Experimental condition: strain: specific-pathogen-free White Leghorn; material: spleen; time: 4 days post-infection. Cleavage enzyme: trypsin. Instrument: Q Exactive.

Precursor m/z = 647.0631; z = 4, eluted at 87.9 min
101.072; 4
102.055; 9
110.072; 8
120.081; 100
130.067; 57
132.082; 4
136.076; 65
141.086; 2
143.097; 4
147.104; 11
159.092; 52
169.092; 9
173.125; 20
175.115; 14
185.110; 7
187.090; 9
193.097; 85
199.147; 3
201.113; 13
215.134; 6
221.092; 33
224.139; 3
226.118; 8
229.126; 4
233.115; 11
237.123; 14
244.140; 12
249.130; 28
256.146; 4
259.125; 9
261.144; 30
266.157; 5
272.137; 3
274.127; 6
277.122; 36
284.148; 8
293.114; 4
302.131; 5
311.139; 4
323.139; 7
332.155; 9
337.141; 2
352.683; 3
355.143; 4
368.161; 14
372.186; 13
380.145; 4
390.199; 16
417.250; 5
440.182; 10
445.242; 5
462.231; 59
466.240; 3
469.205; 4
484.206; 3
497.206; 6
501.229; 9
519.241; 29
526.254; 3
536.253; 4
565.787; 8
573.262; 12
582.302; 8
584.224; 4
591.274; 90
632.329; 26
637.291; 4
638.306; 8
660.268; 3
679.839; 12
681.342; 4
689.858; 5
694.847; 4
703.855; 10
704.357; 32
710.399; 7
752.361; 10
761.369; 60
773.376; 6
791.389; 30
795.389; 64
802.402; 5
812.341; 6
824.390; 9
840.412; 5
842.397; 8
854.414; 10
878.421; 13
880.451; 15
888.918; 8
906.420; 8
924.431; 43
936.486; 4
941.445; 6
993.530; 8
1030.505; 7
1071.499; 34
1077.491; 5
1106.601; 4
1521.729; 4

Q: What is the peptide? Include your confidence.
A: YPALHKPENQDIDWSSIEGETR
Est. probability: 0.99

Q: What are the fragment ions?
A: 462.23: y4, 591.27: y5 +E, 704.36: y6 +I, 352.68: y6^2+, 791.39: y7 +S, 878.42: y8 +S, 445.24: b4, 582.30: b5 +H, 710.40: b6 +K, 936.49: b8 +PE, 703.86: b12^2+, 1521.73: b13 +D, 761.37: b13^2+, 854.41: b14^2+ +W, 941.45: b16^2+ +SS, 573.26: y5-H2O, 773.38: y7-H2O, 638.31: b11-H2O^2+, 694.85: b12-H2O^2+, 752.36: b13-H2O^2+, 888.92: b15-H2O^2+, 417.25: a4, 469.21: internal-PENQ, 101.07: Q immonium, 102.06: E immonium, 110.07: H immonium, 136.08: Y immonium, 159.09: W immonium
Probably mixed in: GYFEYIEENK, charge 2, m/z 646.30; its peaks: 221.09: b2, 368.16: b3, 390.20: y3, 497.21: b4, 519.24: y4, 632.33: y5, 660.27: b5, 795.39: y6, 924.43: y7, 1071.50: y8